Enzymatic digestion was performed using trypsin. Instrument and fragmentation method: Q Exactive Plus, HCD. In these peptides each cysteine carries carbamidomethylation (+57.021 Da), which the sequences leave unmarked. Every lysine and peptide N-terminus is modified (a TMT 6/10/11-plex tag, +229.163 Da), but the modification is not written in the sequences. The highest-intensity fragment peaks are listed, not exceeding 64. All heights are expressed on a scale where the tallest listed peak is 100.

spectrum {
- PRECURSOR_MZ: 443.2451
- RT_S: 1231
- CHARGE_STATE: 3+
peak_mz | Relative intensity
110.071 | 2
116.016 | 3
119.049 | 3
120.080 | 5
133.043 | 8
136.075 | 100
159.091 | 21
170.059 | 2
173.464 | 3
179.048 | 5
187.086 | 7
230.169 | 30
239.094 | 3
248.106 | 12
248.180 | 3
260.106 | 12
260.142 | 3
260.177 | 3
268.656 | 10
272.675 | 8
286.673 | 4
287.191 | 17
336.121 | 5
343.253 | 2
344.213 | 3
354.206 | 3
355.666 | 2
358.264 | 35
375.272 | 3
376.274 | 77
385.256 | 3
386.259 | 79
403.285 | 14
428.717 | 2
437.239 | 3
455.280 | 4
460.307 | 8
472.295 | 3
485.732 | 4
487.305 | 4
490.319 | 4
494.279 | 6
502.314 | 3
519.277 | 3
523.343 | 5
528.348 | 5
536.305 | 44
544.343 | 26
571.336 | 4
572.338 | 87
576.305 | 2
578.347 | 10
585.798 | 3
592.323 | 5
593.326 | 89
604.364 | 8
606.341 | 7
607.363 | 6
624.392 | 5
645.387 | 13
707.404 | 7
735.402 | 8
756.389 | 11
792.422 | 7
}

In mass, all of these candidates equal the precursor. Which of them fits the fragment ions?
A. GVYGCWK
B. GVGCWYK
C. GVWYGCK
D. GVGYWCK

Answer: C, GVWYGCK. Matched b and y ions: 4 for A, 3 for B, 10 for C and 7 for D.

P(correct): 99%
Peak assignments:
  136.075 imm(Y)
  593.326 y3
  572.338 b3
  386.259 b2
  376.274 y1
  536.305 y2
  358.264 a2
  230.169 tag ion
  544.343 a3
  159.091 imm(W)
  287.191 b1
  756.389 y4
  268.656 y2^2
  133.043 imm(C(cam))
  735.402 b4
  707.404 a4
  792.422 b5
  519.277 y2-17
  437.239 p-18^3
  260.142 y2-17^2
  576.305 y3-17